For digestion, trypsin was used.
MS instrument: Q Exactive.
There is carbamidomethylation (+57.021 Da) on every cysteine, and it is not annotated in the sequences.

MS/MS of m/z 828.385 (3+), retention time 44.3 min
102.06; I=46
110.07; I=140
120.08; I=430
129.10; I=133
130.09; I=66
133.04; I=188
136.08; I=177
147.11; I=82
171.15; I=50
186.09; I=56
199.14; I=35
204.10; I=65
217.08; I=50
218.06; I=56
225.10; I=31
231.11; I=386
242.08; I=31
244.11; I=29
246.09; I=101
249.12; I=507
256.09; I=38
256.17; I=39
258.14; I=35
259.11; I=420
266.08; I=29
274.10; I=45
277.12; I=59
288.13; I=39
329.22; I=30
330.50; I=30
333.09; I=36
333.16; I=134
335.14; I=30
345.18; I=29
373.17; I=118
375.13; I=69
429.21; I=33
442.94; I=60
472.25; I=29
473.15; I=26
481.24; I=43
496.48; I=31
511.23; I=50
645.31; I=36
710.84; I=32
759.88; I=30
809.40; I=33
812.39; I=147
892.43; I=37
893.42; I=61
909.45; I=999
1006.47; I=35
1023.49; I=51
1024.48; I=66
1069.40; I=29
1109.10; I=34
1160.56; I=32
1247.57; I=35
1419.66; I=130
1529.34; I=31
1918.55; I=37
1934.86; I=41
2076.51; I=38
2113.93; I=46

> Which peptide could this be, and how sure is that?
EFGCDTGVVVTASHNPPAYNGYK [0.99]

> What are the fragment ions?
{"102.06": "a1", "110.07": "H immonium", "120.08": "F immonium", "129.10": "y1-18", "130.09": "y1-17", "133.04": "C(cam) immonium", "136.08": "Y immonium", "147.11": "y1", "171.15": "internal-VV-28", "199.14": "internal-VV", "217.08": "internal-DT", "218.06": "internal-GC", "225.10": "internal-SH", "249.12": "a2", "256.09": "internal-DTG-18", "256.17": "internal-GVV", "259.11": "b2-18", "274.10": "internal-DTG", "277.12": "b2", "333.09": "internal-GCD", "335.14": "internal-YNG", "373.17": "internal-DTGV", "481.24": "y4", "759.88": "y14^2", "809.40": "y15^2", "812.39": "y7", "892.43": "y8-17", "909.45": "y8", "1006.47": "y9-17", "1023.49": "y9", "1160.56": "y10", "1247.57": "y11", "1419.66": "y13"}

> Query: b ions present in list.
b2.